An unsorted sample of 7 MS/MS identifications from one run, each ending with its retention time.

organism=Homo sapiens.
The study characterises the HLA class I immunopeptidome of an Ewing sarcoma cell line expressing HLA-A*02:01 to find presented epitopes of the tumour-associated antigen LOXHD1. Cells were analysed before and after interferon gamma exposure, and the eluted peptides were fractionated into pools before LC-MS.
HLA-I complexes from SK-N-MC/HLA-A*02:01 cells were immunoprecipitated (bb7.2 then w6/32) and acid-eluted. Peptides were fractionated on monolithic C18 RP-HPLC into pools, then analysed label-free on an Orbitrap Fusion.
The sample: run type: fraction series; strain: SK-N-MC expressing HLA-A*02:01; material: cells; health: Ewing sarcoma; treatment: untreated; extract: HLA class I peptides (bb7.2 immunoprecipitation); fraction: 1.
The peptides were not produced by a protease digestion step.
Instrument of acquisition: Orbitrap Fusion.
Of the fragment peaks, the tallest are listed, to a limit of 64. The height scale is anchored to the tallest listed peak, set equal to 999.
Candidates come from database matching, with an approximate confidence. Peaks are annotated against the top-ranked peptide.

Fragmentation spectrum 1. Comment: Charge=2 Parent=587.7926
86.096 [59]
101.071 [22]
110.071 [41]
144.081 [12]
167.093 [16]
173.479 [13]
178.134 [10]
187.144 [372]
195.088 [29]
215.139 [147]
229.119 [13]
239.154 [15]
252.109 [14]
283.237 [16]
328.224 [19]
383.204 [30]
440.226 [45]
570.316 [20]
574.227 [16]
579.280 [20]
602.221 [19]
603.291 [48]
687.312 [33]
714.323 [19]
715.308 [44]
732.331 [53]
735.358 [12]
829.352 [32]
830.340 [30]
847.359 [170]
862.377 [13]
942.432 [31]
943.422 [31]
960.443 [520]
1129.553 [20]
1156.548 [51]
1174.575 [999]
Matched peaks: 383.204 is y3 +HNL, 440.226 is y4 +G, 603.291 is y5 +Y, 732.331 is y6 +E, 847.359 is y7 +D, 960.443 is y8 +L, 215.139 is b2 +TI, 328.224 is b3 +L, 735.358 is b6 +DEY, 229.119 is y2-17, 714.323 is y6-18, 715.308 is y6-17, 829.352 is y7-18, 830.340 is y7-17, 942.432 is y8-18, 943.422 is y8-17, 187.144 is a2, 579.280 is precursor-17(2+), 1174.575 is precursor, 167.093 is internal GH-28, 195.088 is internal GH, 252.109 is internal HN, 86.096 is imm L/I, 110.071 is imm H
First choice: TILDEYGHNL
Confidence in the match: high
Runners-up: n/a
RT (min): 68.0

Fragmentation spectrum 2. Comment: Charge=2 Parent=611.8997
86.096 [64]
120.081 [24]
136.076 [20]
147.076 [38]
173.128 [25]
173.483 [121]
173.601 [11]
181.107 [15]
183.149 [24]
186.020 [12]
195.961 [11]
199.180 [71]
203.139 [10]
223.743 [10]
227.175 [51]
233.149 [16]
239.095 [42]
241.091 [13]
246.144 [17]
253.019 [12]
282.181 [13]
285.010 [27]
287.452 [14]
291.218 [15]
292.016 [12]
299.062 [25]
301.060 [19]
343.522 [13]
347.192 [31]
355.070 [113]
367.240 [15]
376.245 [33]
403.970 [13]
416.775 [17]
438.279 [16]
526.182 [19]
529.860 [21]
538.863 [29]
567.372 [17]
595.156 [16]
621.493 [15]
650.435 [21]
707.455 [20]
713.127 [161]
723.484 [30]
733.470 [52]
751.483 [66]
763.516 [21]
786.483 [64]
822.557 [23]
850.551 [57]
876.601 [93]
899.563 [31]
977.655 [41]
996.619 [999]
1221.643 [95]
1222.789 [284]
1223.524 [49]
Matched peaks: 147.076 is y2 +GA, 246.144 is y3 +V, 347.192 is y4 +T, 786.483 is y8, 899.563 is y9 +I, 996.619 is y10 +P, 227.175 is b2 +LL, 763.516 is b7, 876.601 is b8 +L, 977.655 is b9 +T, 538.863 is b10(2+) +V, 567.372 is b11(2+) +G, 529.860 is b10-18(2+), 199.180 is a2, 1222.789 is precursor, 282.181 is internal PIA, 438.279 is internal PIAR, 650.435 is internal PIARVL, 86.096 is imm L/I
First choice: LLPIARVLTVGA
Confidence in the match: high
Runners-up: n/a
RT (min): 91.5

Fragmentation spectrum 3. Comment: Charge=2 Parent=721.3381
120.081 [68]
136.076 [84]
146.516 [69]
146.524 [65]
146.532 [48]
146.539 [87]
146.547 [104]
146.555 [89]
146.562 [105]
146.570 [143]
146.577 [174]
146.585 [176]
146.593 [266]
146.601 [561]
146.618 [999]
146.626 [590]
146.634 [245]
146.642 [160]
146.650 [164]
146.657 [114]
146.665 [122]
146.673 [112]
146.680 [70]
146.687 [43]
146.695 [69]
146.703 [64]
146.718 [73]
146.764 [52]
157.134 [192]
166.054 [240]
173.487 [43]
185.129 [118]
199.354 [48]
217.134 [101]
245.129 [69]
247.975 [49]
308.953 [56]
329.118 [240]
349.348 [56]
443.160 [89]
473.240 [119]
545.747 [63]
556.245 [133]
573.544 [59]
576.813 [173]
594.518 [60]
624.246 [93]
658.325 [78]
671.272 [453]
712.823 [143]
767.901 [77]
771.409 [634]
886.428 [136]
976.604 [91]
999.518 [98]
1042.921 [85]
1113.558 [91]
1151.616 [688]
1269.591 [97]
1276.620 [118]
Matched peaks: 166.054 is y1 +M[+15.9949], 329.118 is y2 +Y, 443.160 is y3 +N, 556.245 is y4 +L, 671.272 is y5 +D, 185.129 is b2 +AI, 658.325 is b6, 771.409 is b7 +I, 886.428 is b8 +D, 999.518 is b9 +L, 1113.558 is b10 +N, 1276.620 is b11 +Y, 157.134 is a2, 712.823 is precursor-17(2+), 473.240 is internal DPFI, 120.081 is imm F, 136.076 is imm Y
First choice: AINDPFIDLNYM[+15.9949]
Confidence in the match: high
Runners-up: n/a
RT (min): 98.2

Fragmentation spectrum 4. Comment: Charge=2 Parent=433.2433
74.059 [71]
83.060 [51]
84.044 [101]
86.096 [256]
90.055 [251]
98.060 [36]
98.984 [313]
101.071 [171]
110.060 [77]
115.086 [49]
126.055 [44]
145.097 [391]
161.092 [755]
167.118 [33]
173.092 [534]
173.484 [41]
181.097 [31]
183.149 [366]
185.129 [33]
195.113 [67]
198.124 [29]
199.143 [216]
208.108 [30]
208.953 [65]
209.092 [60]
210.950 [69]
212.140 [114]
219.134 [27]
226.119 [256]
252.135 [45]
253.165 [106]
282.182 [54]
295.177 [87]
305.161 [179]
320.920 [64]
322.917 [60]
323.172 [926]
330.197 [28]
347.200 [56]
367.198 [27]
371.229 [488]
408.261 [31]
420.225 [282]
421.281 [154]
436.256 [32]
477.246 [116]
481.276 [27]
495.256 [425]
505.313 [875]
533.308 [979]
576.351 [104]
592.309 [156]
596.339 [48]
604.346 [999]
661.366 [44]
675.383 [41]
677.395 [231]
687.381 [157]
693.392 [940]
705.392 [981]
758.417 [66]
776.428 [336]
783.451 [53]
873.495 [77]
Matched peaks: 90.055 is y1 +A, 161.092 is y2 +A, 371.229 is y4 +PI, 596.339 is y6 +PQ, 693.392 is y7 +P, 173.092 is b2 +AT, 367.198 is b4 +PP, 495.256 is b5 +Q, 592.309 is b6 +P, 705.392 is b7 +I, 776.428 is b8 +A, 252.135 is b3-18, 477.246 is b5-18, 687.381 is b7-18, 758.417 is b8-18, 145.097 is a2, 677.395 is a7, 167.118 is internal PP-28, 185.129 is internal IA, 195.113 is internal PP, 198.124 is internal PQ-28, 226.119 is internal PQ, 282.182 is internal PIA, 323.172 is internal PPQ, 420.225 is internal PPQP, 436.256 is internal PQPI, 533.308 is internal PPQPI, 604.346 is internal PPQPIA, 74.059 is imm T, 84.044 is imm Q-17, 86.096 is imm L/I, 101.071 is imm Q
First choice: ATPPQPIAA
Confidence in the match: high
Runners-up: n/a
RT (min): 44.5

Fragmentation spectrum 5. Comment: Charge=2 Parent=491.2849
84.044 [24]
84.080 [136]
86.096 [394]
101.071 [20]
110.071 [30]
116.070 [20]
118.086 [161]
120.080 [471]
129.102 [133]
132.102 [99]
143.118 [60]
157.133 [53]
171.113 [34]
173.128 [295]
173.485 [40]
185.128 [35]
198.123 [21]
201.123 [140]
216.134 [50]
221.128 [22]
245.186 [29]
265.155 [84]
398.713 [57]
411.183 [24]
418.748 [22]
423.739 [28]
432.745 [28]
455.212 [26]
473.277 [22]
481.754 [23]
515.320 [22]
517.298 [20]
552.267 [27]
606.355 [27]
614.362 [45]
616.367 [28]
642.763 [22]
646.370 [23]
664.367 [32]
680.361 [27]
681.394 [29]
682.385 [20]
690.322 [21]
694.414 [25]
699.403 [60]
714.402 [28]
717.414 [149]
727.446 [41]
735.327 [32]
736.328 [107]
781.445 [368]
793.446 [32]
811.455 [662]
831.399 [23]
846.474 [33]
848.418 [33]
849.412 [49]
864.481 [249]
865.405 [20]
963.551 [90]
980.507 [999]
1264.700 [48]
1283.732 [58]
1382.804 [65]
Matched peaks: 118.086 is y1 +V, 265.155 is y2 +F, 694.414 is y6, 781.445 is y7 +S, 201.123 is b2 +SL, 515.320 is b5 +SKV, 616.367 is b6 +T, 717.414 is b7 +T, 864.481 is b8 +F, 432.745 is b8(2+), 699.403 is b7-18, 846.474 is b8-18, 423.739 is b8-18(2+), 173.128 is a2, 198.123 is internal SK-18, 216.134 is internal SK, 84.080 is imm K-17, 86.096 is imm L/I, 120.080 is imm F
First choice: SLSKVTTFV
Confidence in the match: high
Runners-up: n/a
RT (min): 57.8

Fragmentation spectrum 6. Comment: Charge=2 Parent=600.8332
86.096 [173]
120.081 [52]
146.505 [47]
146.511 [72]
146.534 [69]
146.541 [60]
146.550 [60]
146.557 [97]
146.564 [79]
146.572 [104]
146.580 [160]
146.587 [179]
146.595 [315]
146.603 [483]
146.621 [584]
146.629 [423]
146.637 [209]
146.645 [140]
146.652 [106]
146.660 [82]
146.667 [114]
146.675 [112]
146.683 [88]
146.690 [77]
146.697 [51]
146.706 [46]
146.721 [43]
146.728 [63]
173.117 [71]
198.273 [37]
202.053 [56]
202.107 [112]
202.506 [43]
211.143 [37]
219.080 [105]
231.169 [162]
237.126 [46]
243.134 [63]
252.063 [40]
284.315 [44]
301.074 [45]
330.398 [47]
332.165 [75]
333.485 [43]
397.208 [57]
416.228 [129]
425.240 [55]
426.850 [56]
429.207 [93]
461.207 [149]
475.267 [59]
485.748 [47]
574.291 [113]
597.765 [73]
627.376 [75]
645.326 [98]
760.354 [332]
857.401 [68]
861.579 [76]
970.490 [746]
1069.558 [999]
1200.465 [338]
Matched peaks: 231.169 is y2 +VL, 627.376 is y6, 219.080 is b2 +SM, 332.165 is b3 +L, 461.207 is b4 +E, 574.291 is b5 +I, 645.326 is b6 +A, 760.354 is b7 +D, 857.401 is b8 +P, 970.490 is b9 +I, 1069.558 is b10 +V, 397.208 is internal IADP, 425.240 is internal DPIV, 86.096 is imm L/I
First choice: SMLEIADPIVL
Confidence in the match: high
Runners-up: n/a
RT (min): 102.2

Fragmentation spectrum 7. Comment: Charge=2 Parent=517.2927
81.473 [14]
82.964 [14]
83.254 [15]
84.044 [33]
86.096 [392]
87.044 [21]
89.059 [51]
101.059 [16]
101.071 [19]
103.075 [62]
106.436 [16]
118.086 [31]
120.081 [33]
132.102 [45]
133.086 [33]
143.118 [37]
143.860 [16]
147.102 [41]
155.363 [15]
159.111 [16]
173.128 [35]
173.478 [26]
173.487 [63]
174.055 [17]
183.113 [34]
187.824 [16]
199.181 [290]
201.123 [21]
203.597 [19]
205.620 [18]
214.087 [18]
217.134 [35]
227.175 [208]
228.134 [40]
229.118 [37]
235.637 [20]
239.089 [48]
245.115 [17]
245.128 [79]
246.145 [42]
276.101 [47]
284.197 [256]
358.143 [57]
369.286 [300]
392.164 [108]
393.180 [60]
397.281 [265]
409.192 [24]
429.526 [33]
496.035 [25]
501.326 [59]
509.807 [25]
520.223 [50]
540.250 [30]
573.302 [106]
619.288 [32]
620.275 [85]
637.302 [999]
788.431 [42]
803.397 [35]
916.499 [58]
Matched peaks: 118.086 is y1 +V, 246.145 is y2 +Q, 393.180 is y3 +M[+15.9949], 540.250 is y4 +F, 637.302 is y5 +P, 227.175 is b2 +LL, 284.197 is b3 +G, 397.281 is b4 +I, 788.431 is b7 +PFM[+15.9949], 916.499 is b8 +Q, 228.134 is y2-18, 229.118 is y2-17, 573.302 is y5-64, 620.275 is y5-17, 199.181 is a2, 369.286 is a4, 217.134 is internal PF-28, 245.128 is internal PF, 276.101 is internal M[+15.9949]Q, 392.164 is internal PFM[+15.9949], 520.223 is internal PFM[+15.9949]Q, 84.044 is imm Q-17, 86.096 is imm L/I, 101.071 is imm Q, 120.081 is imm F
First choice: LLGIPFM[+15.9949]QV
Confidence in the match: high
Runners-up: n/a
RT (min): 101.3